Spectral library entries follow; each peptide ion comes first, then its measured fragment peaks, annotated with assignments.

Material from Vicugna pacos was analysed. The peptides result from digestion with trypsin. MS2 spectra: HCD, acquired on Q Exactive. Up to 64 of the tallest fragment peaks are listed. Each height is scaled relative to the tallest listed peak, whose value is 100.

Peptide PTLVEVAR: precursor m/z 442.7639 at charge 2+
70.029 3
70.066 100 Imm-P
72.081 31 Imm-V
73.047 2
74.060 8 Imm-T
84.045 17 Imm-E-H2O
84.081 20
86.097 51 Imm-L/I
87.056 3
88.039 5
91.058 4
91.894 3
100.112 2
101.071 6
102.055 11 Imm-E
110.071 15
112.087 4 Imm-R-NH3
113.071 2
115.086 5
116.070 4
120.081 18
127.086 9
129.065 2
129.102 10
130.086 3
136.075 19
141.065 2
143.117 3
147.113 4
158.092 7 y1-NH3
159.113 2
167.055 2
169.133 3
171.112 12 a2
173.128 8
175.119 27 y1
181.096 11 b2-H2O
183.112 5
183.148 2
185.164 3 internal LV-CO
187.144 4 internal TL-CO
189.087 2
197.128 2 internal TL-H2O
199.071 3
199.107 7 b2
201.122 4 internal VE-CO
213.158 2 internal LV
215.139 3 internal TL
217.081 6
229.118 2 internal VE
235.120 3
256.129 2
288.202 6
294.180 2 b3-H2O
345.224 3 y3
359.027 6
417.244 3
435.234 2
474.266 3 y4
516.312 2
567.357 2
573.334 5 y5
686.419 4 y6
787.464 2 y7
Certainty: firm, 99%

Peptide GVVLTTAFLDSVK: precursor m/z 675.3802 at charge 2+
95.049 7
99.044 46
101.071 6
102.055 10
110.071 25
111.044 29
112.087 4
113.060 6
115.087 5
116.071 5
117.091 4
120.081 33 Imm-F
125.060 14
127.086 15
129.054 8
129.102 42 a2
130.086 8 y1-NH3
131.070 9
133.086 100
136.075 28
137.060 8
141.102 4
147.113 13 y1
155.070 29
155.081 4
157.097 23 b2
157.133 4
158.091 7
169.133 4
173.079 7
173.128 7
175.119 26
177.112 15
183.113 5
183.149 5
185.092 5
185.165 13
187.144 4
197.129 4
199.093 4
199.180 4
201.123 8
211.144 11
213.159 5
215.138 6
226.118 4
227.103 3
256.130 5
256.165 17 b3
258.145 4
275.048 20
287.150 4
320.161 4 internal TAF
333.212 7 y3
376.190 4
448.239 7 y4
501.316 4
561.323 5 y5
602.288 3
701.425 3
708.393 6 y6
779.424 3 y7
880.470 4 y8
981.527 6 y9
Certainty: good, 90%